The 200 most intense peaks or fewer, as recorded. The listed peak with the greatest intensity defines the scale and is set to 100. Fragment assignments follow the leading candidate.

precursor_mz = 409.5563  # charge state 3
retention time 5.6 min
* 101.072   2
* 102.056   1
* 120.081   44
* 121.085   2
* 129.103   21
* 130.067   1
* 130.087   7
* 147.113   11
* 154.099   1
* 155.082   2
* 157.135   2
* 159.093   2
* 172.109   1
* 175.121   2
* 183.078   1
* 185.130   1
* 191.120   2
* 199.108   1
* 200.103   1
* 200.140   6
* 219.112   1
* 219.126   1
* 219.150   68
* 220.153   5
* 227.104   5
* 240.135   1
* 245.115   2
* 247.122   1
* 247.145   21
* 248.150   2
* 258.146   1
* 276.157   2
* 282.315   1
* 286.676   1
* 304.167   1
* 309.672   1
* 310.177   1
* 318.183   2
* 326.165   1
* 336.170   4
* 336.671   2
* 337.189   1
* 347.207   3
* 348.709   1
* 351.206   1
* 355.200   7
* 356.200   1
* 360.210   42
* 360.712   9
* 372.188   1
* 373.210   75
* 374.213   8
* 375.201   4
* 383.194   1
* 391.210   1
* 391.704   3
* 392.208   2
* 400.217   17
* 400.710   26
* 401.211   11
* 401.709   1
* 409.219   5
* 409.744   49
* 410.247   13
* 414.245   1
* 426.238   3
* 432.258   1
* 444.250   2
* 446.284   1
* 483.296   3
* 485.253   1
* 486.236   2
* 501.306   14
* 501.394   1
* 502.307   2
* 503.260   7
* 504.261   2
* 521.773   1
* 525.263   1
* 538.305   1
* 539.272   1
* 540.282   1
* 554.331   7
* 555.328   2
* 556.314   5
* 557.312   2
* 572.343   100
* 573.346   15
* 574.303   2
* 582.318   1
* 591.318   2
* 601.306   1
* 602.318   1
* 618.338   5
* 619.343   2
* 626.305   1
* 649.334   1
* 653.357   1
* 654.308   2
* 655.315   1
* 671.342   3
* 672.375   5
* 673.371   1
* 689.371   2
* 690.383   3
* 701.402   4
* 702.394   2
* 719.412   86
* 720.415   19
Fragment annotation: 175.12 -> y1, 304.17 -> y2, 375.20 -> y3, 503.26 -> y4, 574.30 -> y5, 671.34 -> y6, 521.77 -> y9²⁺, 185.13 -> b2, 556.31 -> b5, 653.36 -> b6, 485.25 -> y4-H2O, 486.24 -> y4-NH3, 538.31 -> b5-H2O, 318.18 -> b6-H2O²⁺, 157.14 -> a2, 101.07 -> imm Q, 102.06 -> imm E, 504.26 -> y4 isotope
Peptide: ALKQDPAQAER (0.90)
Modifications: none; Molecular formula: C51H87N17O18; Error: +4.5 ppm; Share of listed intensity explained: 5%; Bond coverage: 7 of 10; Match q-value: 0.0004; Species: Acididesulfobacillus acetoxydans

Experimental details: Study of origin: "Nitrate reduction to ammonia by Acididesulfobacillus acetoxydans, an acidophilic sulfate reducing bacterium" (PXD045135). The sample is from Acididesulfobacillus acetoxydans. The proteins were cleaved with trypsin. The instrument in this experiment was Orbitrap Exploris 480; ions were fragmented by HCD.